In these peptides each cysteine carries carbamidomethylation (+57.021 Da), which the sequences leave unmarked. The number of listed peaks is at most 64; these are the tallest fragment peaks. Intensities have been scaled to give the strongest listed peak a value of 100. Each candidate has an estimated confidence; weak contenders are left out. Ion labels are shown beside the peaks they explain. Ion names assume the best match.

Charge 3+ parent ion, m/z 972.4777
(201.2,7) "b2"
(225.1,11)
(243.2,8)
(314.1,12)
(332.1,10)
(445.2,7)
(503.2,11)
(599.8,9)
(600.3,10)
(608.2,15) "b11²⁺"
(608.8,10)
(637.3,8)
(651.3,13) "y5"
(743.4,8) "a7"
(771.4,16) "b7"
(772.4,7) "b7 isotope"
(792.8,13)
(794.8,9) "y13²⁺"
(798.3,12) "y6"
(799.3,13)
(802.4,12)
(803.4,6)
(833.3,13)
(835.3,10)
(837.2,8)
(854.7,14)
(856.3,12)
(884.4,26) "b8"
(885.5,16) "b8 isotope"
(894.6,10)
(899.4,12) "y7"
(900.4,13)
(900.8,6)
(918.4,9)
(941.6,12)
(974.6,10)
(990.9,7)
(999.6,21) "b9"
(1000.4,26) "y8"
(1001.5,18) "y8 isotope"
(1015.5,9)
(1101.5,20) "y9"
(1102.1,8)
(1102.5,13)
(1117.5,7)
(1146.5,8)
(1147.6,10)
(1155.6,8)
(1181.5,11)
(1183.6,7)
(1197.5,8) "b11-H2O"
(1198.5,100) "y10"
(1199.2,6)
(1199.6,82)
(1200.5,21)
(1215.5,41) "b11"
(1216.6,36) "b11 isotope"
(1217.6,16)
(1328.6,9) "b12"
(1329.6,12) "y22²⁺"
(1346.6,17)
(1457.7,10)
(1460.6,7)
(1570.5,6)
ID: VTGRDELIDTDIQNFPTTTFNNTFR
Probability: 99%
Alternatives: none in contention
Modified residues: none
Theoretical neutral mass: 2914.4097 Da
Cleavages seen: 13 of 24
Organism: Trichodesmium erythraeum
Neutral mass: 2914.411 Da

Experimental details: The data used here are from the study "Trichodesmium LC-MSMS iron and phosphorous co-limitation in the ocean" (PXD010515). The sample was obtained from Trichodesmium erythraeum IMS101. Experimental condition: strain: IMS101. The enzyme used for digestion was trypsin. Acquisition was done on Orbitrap Fusion. MS2 resolution: low (0.5 m/z tolerance).